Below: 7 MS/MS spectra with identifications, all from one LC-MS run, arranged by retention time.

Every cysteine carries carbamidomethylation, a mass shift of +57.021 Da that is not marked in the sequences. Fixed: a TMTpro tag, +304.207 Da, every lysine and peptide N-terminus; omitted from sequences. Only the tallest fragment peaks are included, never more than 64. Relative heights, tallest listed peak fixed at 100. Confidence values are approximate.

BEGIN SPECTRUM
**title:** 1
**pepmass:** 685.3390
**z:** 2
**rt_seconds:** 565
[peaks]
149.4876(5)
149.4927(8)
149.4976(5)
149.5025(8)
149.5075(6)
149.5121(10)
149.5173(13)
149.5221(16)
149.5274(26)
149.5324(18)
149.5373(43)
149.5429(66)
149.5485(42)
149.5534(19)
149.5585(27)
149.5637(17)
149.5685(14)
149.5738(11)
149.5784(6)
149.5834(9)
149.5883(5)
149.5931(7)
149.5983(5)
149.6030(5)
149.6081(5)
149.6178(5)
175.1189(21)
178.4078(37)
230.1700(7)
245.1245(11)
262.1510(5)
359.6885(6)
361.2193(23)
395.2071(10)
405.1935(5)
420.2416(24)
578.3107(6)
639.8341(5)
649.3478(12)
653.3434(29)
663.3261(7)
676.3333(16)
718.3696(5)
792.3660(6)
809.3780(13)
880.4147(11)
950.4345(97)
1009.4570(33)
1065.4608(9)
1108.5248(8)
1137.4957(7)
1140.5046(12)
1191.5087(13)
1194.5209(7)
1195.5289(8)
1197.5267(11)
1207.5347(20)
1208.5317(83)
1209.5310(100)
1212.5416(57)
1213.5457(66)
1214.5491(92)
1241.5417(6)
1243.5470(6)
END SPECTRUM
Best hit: DGTACAEVSR (99%)
Identified fragments:
175.1189: y1
245.1245: y2-NH3
262.1510: y2
361.2193: y3
420.2416: b1
578.3107: b3
649.3478: b4
676.3333: parent-H2O 2+
792.3660: y7
809.3780: b5
880.4147: b6
950.4345: y9
1009.4570: b7
1108.5248: b8

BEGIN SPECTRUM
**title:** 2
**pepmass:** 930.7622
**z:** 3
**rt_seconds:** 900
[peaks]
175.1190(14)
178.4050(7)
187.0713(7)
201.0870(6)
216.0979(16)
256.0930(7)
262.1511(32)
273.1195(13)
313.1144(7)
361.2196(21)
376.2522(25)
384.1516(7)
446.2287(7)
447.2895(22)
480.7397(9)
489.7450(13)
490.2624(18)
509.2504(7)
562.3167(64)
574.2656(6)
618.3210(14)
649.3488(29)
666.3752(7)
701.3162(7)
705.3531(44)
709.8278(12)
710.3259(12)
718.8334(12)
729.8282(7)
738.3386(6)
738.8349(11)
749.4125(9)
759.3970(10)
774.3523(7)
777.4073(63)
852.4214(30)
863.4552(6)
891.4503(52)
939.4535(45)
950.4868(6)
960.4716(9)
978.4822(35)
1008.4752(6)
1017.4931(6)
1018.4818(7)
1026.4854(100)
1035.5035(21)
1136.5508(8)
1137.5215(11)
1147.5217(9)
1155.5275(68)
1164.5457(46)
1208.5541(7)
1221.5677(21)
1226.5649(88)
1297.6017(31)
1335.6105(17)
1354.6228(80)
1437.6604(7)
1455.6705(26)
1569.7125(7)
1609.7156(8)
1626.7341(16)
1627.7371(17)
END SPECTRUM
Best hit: AADSQNSGEGNTGAAESSFSQEVSR (99%)
Identified fragments:
175.1190: y1
187.0713: int. AD
201.0870: int. AE
216.0979: int. SQ
262.1511: y2
273.1195: int. GNT
361.2196: y3
376.2522: b1
447.2895: b2
490.2624: y4
562.3167: b3
618.3210: y5
649.3488: b4
705.3531: y6
749.4125: a5
759.3970: b5-H2O
777.4073: b5
852.4214: y7
863.4552: a6
891.4503: b6
939.4535: y8
950.4868: a7
960.4716: b7-H2O
978.4822: b7
1008.4752: y9-H2O
1017.4931: b8-H2O
1018.4818: b8-NH3
1026.4854: y9
1035.5035: b8
1136.5508: a9
1137.5215: y10-H2O
1147.5217: b9-NH3
1155.5275: y10
1164.5457: b9
1208.5541: y11-H2O
1221.5677: b10
1226.5649: y11
1297.6017: y12
1335.6105: b11
1354.6228: y13
1437.6604: y14-H2O
1455.6705: y14
1569.7125: y15
1609.7156: y16-NH3
1626.7341: y16
1627.7371: y16 iso1

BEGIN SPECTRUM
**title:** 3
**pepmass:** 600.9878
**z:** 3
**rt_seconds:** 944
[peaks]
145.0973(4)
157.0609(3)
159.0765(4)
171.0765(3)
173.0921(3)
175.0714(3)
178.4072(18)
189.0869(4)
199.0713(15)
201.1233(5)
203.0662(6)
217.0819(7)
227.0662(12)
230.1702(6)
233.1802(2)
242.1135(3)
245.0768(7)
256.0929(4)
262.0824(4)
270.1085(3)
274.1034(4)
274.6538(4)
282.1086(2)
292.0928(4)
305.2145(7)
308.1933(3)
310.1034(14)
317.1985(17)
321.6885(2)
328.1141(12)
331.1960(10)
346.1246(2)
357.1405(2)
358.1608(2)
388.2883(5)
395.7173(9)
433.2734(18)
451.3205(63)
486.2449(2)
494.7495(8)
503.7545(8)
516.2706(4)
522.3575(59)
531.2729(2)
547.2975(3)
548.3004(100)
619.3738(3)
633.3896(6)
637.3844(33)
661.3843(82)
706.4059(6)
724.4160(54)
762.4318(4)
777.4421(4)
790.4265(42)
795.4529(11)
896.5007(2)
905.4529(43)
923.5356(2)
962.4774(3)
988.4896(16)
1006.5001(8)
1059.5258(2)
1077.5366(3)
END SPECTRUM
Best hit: QDIEDTASDAK (99%)
Identified fragments:
145.0973: int. TA-CO
159.0765: int. AS
173.0921: int. TA
175.0714: int. SD-CO
189.0869: int. DT-CO
199.0713: int. DT-H2O
203.0662: int. SD
217.0819: int. DT
227.0662: int. ED-H2O
245.0768: int. ED
256.0929: int. ASD-H2O
274.1034: int. ASD
305.2145: whole tag
328.1141: int. EDT-H2O
346.1246: int. EDT
358.1608: int. DIE
433.2734: b1
451.3205: y1
522.3575: y2
531.2729: b2-NH3
548.3004: b2
619.3738: y3-H2O
633.3896: a3
637.3844: y3
661.3843: b3
706.4059: y4-H2O
724.4160: y4
762.4318: a4
777.4421: y5-H2O
790.4265: b4
795.4529: y5
896.5007: y6
905.4529: b5
988.4896: b6-H2O
1006.5001: b6
1059.5258: b7-H2O
1077.5366: b7

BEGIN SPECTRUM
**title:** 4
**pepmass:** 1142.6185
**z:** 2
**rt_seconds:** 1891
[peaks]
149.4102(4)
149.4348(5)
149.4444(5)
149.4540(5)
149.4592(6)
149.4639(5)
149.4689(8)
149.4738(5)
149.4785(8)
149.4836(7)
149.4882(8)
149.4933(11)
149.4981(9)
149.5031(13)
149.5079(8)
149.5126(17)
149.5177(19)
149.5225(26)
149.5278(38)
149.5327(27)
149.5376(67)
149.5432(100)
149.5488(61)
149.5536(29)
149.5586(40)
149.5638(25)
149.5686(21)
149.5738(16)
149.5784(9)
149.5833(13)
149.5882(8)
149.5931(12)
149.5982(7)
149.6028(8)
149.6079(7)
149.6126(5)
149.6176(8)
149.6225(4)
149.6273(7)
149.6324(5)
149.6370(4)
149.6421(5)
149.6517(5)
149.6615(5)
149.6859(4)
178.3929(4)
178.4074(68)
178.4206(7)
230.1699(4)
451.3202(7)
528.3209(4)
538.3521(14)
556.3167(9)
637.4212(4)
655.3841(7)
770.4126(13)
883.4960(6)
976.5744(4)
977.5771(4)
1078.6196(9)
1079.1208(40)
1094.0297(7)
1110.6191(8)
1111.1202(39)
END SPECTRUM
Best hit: GGHVDLTM[+15.9949]LGAM[+15.9949]QVSK (90%)
Identified fragments:
451.3202: y1
528.3209: a3
538.3521: y2
556.3167: b3
637.4212: y3
655.3841: b4
770.4126: b5
883.4960: b6
976.5744: y7-CH4SO
977.5771: y7-CH4SO iso1
1110.6191: parent-CH4SO 2+

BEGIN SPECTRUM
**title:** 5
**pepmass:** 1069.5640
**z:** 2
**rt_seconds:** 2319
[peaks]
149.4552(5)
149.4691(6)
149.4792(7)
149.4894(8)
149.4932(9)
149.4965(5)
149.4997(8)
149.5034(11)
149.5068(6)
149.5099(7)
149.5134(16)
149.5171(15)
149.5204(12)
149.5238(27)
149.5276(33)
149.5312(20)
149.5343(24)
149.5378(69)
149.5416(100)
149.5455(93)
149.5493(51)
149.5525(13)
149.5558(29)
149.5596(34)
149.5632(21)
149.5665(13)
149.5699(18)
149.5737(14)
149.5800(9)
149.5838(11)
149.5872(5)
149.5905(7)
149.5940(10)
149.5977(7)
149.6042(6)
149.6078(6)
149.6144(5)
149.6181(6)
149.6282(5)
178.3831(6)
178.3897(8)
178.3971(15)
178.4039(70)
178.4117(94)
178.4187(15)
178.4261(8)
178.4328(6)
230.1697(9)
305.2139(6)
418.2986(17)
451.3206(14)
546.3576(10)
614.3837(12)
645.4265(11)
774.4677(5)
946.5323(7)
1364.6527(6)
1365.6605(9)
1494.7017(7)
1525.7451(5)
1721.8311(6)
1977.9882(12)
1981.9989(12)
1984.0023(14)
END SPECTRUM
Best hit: LQVEGGGCSGFQYK (90%)
Identified fragments:
305.2139: whole tag
418.2986: b1
451.3206: y1
546.3576: b2
614.3837: y2
645.4265: b3
774.4677: b4
946.5323: y5
1364.6527: y10

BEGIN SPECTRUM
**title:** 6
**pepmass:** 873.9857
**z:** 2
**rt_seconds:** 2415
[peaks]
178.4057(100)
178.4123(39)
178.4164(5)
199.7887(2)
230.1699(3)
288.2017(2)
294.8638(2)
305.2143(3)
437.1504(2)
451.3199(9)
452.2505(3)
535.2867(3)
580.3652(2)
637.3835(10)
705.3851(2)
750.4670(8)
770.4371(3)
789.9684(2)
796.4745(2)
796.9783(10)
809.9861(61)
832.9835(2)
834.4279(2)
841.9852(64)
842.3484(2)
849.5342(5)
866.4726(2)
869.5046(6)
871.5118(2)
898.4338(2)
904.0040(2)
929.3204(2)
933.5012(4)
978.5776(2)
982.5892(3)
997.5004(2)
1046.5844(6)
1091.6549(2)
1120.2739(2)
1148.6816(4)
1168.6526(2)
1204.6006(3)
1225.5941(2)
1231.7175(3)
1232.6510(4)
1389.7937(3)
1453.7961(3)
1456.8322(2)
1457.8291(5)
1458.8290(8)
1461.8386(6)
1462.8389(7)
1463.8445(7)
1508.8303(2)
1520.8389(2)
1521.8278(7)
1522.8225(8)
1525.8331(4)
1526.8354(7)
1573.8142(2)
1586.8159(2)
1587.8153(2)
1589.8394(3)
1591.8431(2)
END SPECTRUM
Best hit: M[+15.9949]M[+15.9949]GLEVLGEK (90%)
Identified fragments:
305.2143: whole tag
451.3199: y1
452.2505: b1
535.2867: b2-CH4SO
580.3652: y2
637.3835: y3
750.4670: y4
841.9852: parent-CH4SO 2+
849.5342: y5
898.4338: b5
933.5012: b6-CH4SO
978.5776: y6
997.5004: b6
1046.5844: b7-CH4SO
1091.6549: y7
1148.6816: y8
1231.7175: y9-CH4SO
1232.6510: b9-CH4SO

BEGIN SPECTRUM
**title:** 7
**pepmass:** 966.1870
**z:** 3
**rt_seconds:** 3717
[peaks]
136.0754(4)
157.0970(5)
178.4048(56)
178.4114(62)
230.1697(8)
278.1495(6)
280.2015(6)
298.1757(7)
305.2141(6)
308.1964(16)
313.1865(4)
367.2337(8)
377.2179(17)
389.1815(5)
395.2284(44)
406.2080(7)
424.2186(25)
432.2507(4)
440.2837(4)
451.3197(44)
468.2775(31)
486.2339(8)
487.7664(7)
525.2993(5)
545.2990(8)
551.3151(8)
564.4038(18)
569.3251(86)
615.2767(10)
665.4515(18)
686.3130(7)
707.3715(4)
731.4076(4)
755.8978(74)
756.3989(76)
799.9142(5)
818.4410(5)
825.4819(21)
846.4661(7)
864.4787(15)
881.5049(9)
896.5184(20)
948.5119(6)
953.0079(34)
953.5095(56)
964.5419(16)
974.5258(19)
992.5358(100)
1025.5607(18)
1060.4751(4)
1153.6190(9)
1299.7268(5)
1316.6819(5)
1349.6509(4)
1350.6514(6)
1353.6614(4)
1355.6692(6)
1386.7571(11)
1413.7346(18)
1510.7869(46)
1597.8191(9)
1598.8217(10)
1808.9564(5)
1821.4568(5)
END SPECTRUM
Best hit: YTPPTQPPISPPYQEACTLK (99%)
Identified fragments:
136.0754: Imm-Y
298.1757: int. PIS
305.2141: whole tag
308.1964: int. PPI
389.1815: int. PYQ
395.2284: int. PPIS
424.2186: int. PPTQ
440.2837: a1
451.3197: y1
468.2775: b1
486.2339: int. PPYQ
551.3151: b2-H2O
564.4038: y2
569.3251: b2
615.2767: int. PPYQE
665.4515: y3
686.3130: int. PPYQEA
707.3715: y9 2+
755.8978: y10 2+
756.3989: y10 2+ iso1
825.4819: y4
846.4661: b5-H2O
864.4787: b5
896.5184: y5
953.0079: y14 2+
953.5095: y14 2+ iso1
964.5419: a6
974.5258: b6-H2O
992.5358: b6
1025.5607: y6
1153.6190: y7
1299.7268: b9
1316.6819: y8
1386.7571: b10
1413.7346: y9
1510.7869: y10
1597.8191: y11
1598.8217: y11 iso1

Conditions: This one is from Homo sapiens. Experimental condition: strain: HCT116; material: cell lysate; extract: soluble fraction after 48-58 °C heat gradient; multiplexed treatments: water control, O-acetyl-ADP-ribose, ADP-ribose, nicotinamide, NAD, AMP (1 mM each). The digestion used trypsin. Fragmentation was carried out by HCD, with Orbitrap Fusion Lumos as the instrument.